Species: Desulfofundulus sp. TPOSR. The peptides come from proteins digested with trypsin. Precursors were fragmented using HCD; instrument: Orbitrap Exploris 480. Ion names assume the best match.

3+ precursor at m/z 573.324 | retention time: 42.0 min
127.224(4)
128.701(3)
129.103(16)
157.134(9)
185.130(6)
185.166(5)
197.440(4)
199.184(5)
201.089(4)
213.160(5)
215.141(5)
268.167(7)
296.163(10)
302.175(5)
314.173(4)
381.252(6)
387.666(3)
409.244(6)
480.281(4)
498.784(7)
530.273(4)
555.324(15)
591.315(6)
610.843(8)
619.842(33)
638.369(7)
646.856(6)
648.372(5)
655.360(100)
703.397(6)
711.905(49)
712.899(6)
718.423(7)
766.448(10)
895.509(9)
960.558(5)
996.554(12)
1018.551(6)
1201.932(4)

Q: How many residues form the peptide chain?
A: Length: 15 residues.

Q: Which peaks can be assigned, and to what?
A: y5 at 638.369; y6 +K at 766.448; y7 +E at 895.509; y8 +T at 996.554; y8++ at 498.784; y9++ +L at 555.324; y10++ +E at 619.842; y11++ +A at 655.360; y12++ +L at 711.905; b3 +(pyro)-QAI at 296.163; b4 +L at 409.244; b5 +A at 480.281; y1-H2O at 129.103; y10-H2O++ at 610.843; y11-NH3++ at 646.856; y12-NH3++ at 703.397; b6-H2O at 591.315; a3 at 268.167; a4 at 381.252; internal-AI-CO at 157.134; internal-AI at 185.130; internal-AE at 201.089; internal-LT at 215.141; internal-LAE at 314.173

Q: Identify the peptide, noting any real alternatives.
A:
1. (pyro)-QAILAELTEKFRTSK [confident, 99%]

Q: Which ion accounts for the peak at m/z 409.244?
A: Peak m/z 409.244 -> b4: the first 4 residues (QAIL), charge 1+.

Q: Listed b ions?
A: b3, b4 and b5.